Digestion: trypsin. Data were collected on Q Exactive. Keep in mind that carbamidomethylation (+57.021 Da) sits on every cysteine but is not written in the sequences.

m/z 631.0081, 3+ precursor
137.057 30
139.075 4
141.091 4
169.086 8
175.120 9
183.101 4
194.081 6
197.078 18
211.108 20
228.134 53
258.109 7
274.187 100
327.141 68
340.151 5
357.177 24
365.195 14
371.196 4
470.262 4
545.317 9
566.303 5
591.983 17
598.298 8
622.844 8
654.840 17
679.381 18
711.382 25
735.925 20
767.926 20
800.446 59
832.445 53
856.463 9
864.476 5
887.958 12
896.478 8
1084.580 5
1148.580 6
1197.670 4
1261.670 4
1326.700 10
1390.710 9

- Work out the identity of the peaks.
  y1: 175.120
y2: 274.187
y4: 545.317
y9(2+): 598.298
y10(2+): 654.840
y11(2+): 711.382
y12(2+): 767.926
y13(2+): 832.445
y14(2+): 896.478
b2: 228.134
b3: 357.177
b4: 470.262
y9-CH4SO(2+): 566.303
y10-CH4SO(2+): 622.844
y11-CH4SO(2+): 679.381
y12-CH4SO(2+): 735.925
y13-CH4SO(2+): 800.446
y14-CH4SO(2+): 864.476
y14-NH3(2+): 887.958
b2-NH3: 211.108
b3-NH3: 340.151
internal-QE: 258.109

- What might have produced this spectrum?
  1. VQEILLQIFM(+15.99)DRDVR: 95%
2. VQEIILQIFM(+15.99)DRDVR: 5%
I/L variants: identical fragment masses.

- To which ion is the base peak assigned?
  m/z 274.187, ion y2, the last 2 residues (VR), charge 1+.

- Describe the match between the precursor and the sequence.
  Error -0.4 ppm vs. calculated m/z 631.0084.

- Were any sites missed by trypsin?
  The missed-cleavage count is 1, with no cut after R12.

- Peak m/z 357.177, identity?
  The ion observed at m/z 357.177 is b3. It represents the first 3 residues (VQE), charge 1+.